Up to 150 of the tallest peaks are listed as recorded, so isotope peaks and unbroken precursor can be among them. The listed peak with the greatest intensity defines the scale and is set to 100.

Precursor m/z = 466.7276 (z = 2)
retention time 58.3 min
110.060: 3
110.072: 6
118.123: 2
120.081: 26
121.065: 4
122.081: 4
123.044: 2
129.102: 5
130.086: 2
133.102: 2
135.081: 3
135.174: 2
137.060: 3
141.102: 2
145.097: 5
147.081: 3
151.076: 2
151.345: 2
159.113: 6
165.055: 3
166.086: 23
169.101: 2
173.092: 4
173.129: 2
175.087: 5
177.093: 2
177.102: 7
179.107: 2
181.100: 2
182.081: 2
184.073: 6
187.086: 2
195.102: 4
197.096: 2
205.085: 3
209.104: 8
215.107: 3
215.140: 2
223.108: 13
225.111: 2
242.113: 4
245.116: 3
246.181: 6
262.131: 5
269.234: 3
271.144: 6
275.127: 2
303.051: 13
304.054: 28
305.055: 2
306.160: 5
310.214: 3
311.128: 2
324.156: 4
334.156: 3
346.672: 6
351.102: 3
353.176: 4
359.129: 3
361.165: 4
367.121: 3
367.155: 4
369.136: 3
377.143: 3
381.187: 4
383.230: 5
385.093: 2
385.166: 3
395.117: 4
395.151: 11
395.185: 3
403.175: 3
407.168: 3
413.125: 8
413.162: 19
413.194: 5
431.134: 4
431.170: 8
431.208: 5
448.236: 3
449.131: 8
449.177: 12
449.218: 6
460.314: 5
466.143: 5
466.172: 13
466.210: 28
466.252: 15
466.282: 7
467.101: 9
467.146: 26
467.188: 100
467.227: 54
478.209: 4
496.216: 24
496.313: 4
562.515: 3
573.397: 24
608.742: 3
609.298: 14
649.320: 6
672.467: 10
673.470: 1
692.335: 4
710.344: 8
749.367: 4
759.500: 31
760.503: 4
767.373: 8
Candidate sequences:
  HAATDITGF (0.99)
Chemical formula: C41H61N11O14
Calculated monoisotopic mass: 931.4399 Da
Explained intensity: 19%
Cleavages seen: 6 of 8
Precursor neutral mass: 931.441 Da
Residues the ladder does not order: H1-A2, A3-T4
Fragment matches:
ion	m/z
imm H	110.07
imm F	120.08
y(1)	166.09
b(2)	209.10
y(2)	223.11
b(3)-H2O	262.13
y(3)	324.16
b(7)-H2O^2	346.67
b(4)	381.19
b(5)-H2O	478.21
b(5)	496.22
b(6)	609.30
b(7)-H2O	692.34
b(7)	710.34
b(8)-H2O	749.37
b(8)	767.37
Looks chimeric with: ATSVITIVK, 2+, precursor 466.30. Ions: b(2) 173.09, y(2) 246.18, y(4) 460.31, y(5) 573.40, y(6) 672.47, y(7) 759.50

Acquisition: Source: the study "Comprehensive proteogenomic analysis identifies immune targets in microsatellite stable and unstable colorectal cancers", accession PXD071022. The origin of the sample is Homo sapiens. Conditions of this sample: material: primary tumor tissue (sigmoid colon); clinical group: colon adenocarcinoma; extract: HLA class I peptides (W6/32 immunoprecipitation). Protease: none. Spectra from Orbitrap Ascend.